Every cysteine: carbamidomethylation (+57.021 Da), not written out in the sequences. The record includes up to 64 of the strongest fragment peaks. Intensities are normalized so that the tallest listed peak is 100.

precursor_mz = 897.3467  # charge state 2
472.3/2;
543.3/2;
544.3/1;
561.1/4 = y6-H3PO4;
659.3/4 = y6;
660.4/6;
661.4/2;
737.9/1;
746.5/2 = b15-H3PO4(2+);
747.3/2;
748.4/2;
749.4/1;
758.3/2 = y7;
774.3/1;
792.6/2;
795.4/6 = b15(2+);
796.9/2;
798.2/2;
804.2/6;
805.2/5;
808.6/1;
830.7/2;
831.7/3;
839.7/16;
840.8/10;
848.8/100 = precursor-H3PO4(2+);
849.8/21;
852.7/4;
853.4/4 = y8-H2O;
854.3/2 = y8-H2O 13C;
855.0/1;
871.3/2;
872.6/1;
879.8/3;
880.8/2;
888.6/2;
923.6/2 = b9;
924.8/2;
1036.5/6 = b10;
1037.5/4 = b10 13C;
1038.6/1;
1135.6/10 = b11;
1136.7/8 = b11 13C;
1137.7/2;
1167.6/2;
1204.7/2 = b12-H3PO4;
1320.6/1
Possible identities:
- ISGPHDSNDLVS(+79.97)DGDDA [0.99]
Mods: phosphorylation on S12; Calculated mass: 1792.6789 Da; Error: -0.0 ppm; Bonds covered: 4 of 16; From protein: Protein yippee-like At3g55890 (At3g55890, Q9LY56); Residues: 105-121; Species: Arabidopsis thaliana; Measured neutral mass: 1792.679 Da; Residues whose order the peaks leave open: I1-D9, S12-D15, D16-A17

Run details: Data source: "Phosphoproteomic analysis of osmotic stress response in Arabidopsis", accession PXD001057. The sample under study is from Arabidopsis thaliana. Experimental condition: strain: Columbia-0; genotype: wild type; time: 10 d growth, 5 min treatment; medium: modified Murashige and Skoog liquid medium with 1% sucrose; extract: soluble fraction, phosphopeptides enriched by TiO2; fraction: SCX fraction 6. Acquisition instrument: LTQ Orbitrap. Low-resolution MS/MS; allow 0.5 m/z on fragment masses.